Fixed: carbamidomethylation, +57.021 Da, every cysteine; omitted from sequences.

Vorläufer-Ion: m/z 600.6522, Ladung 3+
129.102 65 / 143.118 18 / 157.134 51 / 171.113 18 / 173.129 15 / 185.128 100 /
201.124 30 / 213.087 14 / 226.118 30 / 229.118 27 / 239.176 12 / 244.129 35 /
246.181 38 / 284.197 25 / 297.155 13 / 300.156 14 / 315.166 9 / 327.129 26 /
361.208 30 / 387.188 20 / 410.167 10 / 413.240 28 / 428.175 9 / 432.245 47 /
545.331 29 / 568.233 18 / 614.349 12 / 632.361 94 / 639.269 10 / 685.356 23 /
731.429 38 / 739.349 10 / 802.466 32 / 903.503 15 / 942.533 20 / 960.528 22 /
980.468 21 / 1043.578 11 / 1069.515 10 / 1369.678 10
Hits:
- IAVEPDNTGTAVSLADKV, 0.99
Mods: none | Monoisotopic mass: 1798.9313 Da | Precursor mass error: +1.9 ppm | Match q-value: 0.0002 | Species: Sordaria macrospora | Observed mass: 1798.935 Da | Order not fixed by the main ion series: I1-A2, P5-T8, G9-T10, K17-V18
Ions assigned:
143.118 internal AV-CO
157.134 a_2
171.113 internal AV
173.129 internal SL-CO
185.128 b_2
201.124 internal SL
213.087 internal PD
229.118 internal VE
244.129 internal DK
246.181 y_2
284.197 b_3
300.156 internal AVE
315.166 internal ADK
327.129 internal PDN
361.208 y_3
387.188 internal SLAD
413.240 b_4
428.175 internal PDNT
432.245 y_4
545.331 y_5
614.349 y_6-H2O
632.361 y_6
685.356 y_14-H2O++
731.429 y_7
802.466 y_8
942.533 y_10-H2O
960.528 y_10
980.468 b_10-H2O
1043.578 y_11-H2O
1069.515 b_11

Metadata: Taxonomy: Sordaria macrospora. Conditions of this sample: strain: R19027 (wild type); genotype: wild type; genome: PRJNA391581; material: mycelium; time: 7 days; medium: BMM liquid medium; method: trypsin digestion, pH 8. Digestion protease: trypsin.